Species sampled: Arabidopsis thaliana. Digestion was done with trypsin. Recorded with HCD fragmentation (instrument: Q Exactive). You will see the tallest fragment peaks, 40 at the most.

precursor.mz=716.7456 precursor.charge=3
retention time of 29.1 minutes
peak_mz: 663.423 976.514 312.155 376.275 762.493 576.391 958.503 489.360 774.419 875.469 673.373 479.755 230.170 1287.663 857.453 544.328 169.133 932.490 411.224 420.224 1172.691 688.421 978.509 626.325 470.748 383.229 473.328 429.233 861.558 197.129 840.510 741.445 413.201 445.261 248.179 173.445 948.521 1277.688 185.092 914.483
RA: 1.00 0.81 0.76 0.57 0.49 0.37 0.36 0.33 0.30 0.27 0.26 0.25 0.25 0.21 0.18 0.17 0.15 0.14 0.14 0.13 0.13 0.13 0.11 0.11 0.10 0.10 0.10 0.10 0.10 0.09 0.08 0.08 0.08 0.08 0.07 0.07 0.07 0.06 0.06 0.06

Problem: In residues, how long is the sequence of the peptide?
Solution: The peptide has 16 residues.

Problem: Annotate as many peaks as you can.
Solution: [(376.275, "y_1 +K(+229.16)"), (489.360, "y_2 +L"), (576.391, "y_3 +S"), (663.423, "y_4 +S"), (762.493, "y_5 +V"), (861.558, "y_6 +V"), (445.261, "b_2 +(+229.16)-QS"), (544.328, "b_3 +V"), (673.373, "b_4 +E"), (774.419, "b_5 +T"), (875.469, "b_6 +T"), (976.514, "b_7 +T"), (1287.663, "b_10 +PVD"), (857.453, "b_6-H2O"), (958.503, "b_7-H2O"), (948.521, "a_7"), (169.133, "internal-PV-CO"), (197.129, "internal-PV"), (312.155, "internal-PVD"), (411.224, "internal-PVDV"), (413.201, "internal-TPVD"), (230.170, "tag ion")]

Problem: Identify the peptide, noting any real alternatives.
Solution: (+229.16)-QSVETTTPVDVVSSLK(+229.16)
Match probability: 0.99
Alternative assignments: none close

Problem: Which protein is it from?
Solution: Zeaxanthin epoxidase, chloroplastic (ZEP, Q9FGC7), residues 406 to 421 (not unique: other genes encoding it, 3).

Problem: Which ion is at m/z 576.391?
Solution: At m/z 576.391 the ion is y_3, which denotes the last 3 residues (SLK), charge 1+.

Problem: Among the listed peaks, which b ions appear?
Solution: b2, b3, b4, b5, b6, b7 and b10.

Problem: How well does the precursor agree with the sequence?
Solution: With a calculated m/z of 716.7436, the error comes to +2.7 ppm.